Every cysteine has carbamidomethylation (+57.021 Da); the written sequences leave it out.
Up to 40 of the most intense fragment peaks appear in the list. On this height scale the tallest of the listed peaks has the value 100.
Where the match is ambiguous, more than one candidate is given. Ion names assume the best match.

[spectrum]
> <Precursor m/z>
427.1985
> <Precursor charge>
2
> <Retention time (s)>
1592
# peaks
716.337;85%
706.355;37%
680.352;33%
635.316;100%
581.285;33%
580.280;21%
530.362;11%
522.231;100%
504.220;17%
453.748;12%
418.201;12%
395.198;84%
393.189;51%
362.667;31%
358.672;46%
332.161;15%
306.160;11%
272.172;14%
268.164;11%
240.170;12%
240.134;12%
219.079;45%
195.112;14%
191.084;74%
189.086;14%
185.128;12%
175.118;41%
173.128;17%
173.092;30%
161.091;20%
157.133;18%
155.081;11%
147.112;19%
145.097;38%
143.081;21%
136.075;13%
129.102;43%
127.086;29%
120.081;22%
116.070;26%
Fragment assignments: {"175.118": "y1 +R", "306.160": "y2 +M", "393.189": "y3 +S", "522.231": "y4 +E", "635.316": "y5 +L", "706.355": "y6 +A", "219.079": "b2 +M[Oxidation]A", "332.161": "b3 +L", "504.220": "y4-H2O", "155.081": "b2-CH4SO", "268.164": "b3-CH4SO", "191.084": "a2", "395.198": "prec-CH4SO^2", "157.133": "int(AL-CO)", "185.128": "int(AL)"}
Proposed peptides:
- M[Oxidation]ALESMR [99%]
Modified residues: oxidation on M1
Chemical formula: C33H60N10O12S2
Precursor error: -1.1 ppm
Explained intensity: 50%
Cleavages seen: 6 of 6
Residues whose order the peaks leave open: none

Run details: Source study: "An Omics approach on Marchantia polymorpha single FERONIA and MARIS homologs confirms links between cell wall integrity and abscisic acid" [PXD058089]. The sample was taken from Marchantia polymorpha. The sample: run type: fraction series; material: thallus with rhizoids; pooled conditions: Tak-1, Tak-2, Mpfer-1, Mpmri-1; extract: strong cation exchange fractionation; fraction: SCX fraction 6. The protease used was trypsin. Mass spectrometer Q Exactive Plus, fragmentation HCD.